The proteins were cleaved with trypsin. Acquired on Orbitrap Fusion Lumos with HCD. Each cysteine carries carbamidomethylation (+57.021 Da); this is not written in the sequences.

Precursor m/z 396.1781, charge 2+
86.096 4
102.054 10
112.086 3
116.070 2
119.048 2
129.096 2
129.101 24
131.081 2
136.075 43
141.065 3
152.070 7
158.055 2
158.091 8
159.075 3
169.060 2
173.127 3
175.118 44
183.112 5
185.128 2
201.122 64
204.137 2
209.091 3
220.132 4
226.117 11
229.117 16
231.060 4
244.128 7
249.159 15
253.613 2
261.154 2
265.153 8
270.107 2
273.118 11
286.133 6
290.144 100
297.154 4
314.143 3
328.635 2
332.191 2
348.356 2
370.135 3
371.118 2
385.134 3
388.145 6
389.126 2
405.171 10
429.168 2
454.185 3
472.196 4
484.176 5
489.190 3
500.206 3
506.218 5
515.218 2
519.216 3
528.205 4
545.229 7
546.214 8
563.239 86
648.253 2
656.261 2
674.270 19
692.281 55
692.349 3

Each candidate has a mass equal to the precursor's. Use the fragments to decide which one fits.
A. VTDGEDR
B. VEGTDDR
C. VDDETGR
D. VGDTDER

Answer: B
Series b and y, matched ions: 4 for A, 8 for B, 2 for C and 2 for D.

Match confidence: confident, 99%
Marked peaks:
y2+: 290.144
y5+: 563.239
a2+: 201.122
y6+: 692.281
y1+: 175.118
y6-H2O+: 674.270
b2+: 229.117
y2-NH3+: 273.118
y3+: 405.171
imm E: 102.054
y1-NH3+: 158.091
y5-NH3+: 546.214
y5-H2O+: 545.229
y3-NH3+: 388.145
y4+: 506.218
DD internal: 231.060
GT-H2O internal: 141.065
imm R-NH3: 112.086
y4-NH3+: 489.190
GT internal: 159.075
GTDD internal: 389.126
GT-CO internal: 131.081
y4++: 253.613